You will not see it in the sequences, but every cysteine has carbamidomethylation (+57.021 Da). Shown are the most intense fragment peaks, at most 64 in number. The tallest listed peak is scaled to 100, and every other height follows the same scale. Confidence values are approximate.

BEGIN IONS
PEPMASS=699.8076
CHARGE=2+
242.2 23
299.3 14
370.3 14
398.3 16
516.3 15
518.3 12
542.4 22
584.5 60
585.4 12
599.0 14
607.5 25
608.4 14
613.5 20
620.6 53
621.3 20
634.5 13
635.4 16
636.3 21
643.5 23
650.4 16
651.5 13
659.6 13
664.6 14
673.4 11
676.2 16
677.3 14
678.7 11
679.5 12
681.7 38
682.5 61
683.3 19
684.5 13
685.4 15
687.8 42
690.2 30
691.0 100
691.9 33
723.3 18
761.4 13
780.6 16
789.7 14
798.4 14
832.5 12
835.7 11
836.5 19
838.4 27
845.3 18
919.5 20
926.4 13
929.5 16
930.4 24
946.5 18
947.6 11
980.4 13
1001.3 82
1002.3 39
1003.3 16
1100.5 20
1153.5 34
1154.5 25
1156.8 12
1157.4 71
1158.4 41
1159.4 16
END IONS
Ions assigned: b2 at 242.2, b3 at 299.3, a4 at 370.3, b4 at 398.3, y10(2+) at 643.5, b6 at 676.2, precursor-H2O(2+) at 691.0, y5 at 723.3, y6 at 838.4, y7 at 1001.3, y7 iso1 at 1002.3, y8 at 1100.5, y9 at 1157.4, y9 iso1 at 1158.4
Suggested sequence: LQGVYDDCSWR (confident, 99%)
Mods: only the fixed ones | Precursor error: -2.0 ppm | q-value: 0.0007

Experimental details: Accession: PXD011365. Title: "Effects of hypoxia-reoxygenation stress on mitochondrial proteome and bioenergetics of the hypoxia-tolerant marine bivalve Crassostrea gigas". Organism: Magallana gigas. Sample conditions: material: gill mitochondria; extract: phosphoprotein-enriched mitochondrial proteins. The proteins were cleaved with trypsin. Fragments were measured at unit resolution, so match them within 0.5 m/z.